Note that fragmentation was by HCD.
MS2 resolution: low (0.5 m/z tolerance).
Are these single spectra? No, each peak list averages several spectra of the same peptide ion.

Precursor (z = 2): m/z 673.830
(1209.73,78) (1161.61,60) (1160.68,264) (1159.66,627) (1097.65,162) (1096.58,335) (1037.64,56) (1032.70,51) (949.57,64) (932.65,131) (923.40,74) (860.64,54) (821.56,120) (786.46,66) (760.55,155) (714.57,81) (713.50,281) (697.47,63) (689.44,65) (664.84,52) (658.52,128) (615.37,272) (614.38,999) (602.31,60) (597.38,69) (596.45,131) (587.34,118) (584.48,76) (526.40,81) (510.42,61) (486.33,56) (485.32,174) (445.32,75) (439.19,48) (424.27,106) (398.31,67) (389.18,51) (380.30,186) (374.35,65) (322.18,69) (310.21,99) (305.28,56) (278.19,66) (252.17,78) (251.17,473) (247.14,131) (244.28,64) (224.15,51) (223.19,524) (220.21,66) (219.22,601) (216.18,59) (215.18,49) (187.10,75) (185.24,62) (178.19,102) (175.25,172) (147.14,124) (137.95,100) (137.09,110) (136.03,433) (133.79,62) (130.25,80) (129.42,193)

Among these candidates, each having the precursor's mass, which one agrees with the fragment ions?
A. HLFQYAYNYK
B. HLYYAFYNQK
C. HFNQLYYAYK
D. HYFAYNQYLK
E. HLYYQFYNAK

Final answer: A, HLFQYAYNYK. Ion types: b and y; matched: 17 for A, 6 for B, 4 for C, 3 for D and 4 for E.

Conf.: 0.99
Assignments: 147.14: y1 | 310.21: y2 | 424.27: y3 | 587.34: y4 | 658.52: y5 | 821.56: y6 | 949.57: y7 | 1096.58: y8 | 1209.73: y9 | 251.17: b2 | 398.31: b3 | 526.40: b4 | 689.44: b5 | 760.55: b6 | 923.40: b7 | 1037.64: b8 | 380.30: b3-H2O | 223.19: a2 | 664.84: p-H2O++ | 136.03: imm. Y | 1097.65: y8 iso1